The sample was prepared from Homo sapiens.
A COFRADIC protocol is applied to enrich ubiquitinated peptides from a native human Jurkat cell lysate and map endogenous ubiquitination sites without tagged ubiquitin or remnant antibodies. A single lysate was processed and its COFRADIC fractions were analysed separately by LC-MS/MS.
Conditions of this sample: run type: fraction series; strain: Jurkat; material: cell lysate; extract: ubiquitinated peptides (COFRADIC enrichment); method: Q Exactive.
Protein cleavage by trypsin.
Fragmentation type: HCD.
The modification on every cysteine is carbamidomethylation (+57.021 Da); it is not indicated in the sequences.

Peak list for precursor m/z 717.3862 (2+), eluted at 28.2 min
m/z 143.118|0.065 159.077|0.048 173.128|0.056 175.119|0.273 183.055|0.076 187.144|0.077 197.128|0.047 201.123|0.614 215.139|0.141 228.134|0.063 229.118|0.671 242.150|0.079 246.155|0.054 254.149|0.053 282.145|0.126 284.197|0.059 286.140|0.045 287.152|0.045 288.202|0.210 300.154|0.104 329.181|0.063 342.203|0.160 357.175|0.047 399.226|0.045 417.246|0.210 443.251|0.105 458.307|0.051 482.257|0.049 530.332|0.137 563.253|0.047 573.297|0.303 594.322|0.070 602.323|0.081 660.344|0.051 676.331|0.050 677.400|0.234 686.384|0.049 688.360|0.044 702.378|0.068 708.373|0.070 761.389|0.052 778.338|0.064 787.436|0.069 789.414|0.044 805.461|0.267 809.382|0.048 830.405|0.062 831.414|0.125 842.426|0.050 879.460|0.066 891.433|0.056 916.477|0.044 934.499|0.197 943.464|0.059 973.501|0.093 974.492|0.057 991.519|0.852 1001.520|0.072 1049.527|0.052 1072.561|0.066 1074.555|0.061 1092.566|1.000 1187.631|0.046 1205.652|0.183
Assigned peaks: y1 +R = 175.119; y2 +L = 288.202; y3 +Q[Deamidated] = 417.246; y4 +I = 530.332; y5 +F = 677.400; y6 +Q = 805.461; y7 +E = 934.499; y8 +G = 991.519; y9 +T = 1092.566; y10 +L = 1205.652; b2 +DL = 229.118; b3 +L = 342.203; b4 +T = 443.251; y8-H2O = 973.501; y8-NH3 = 974.492; y9-H2O = 1074.555; y10-H2O = 1187.631; y10-H2O^2 = 594.322; b5-H2O = 482.257; a2 = 201.123; prec-H2O^2 = 708.373; internal TG = 159.077; internal LT-CO = 187.144; internal LT-H2O = 197.128; internal LT = 215.139
Candidate peptides:
- DLLTGEQFIQ[Deamidated]LR | 99%
Formula: C64H104N16O21
Monoisotopic mass: 1432.7562 Da
Precursor error: +1.2 ppm
Source protein: Pre-mRNA-processing factor 39 (PRPF39, Q86UA1)
Position in protein: 258-269
Protein's organism: Homo sapiens
Measured neutral mass: 1432.758 Da
Order taken from the database: D1-L2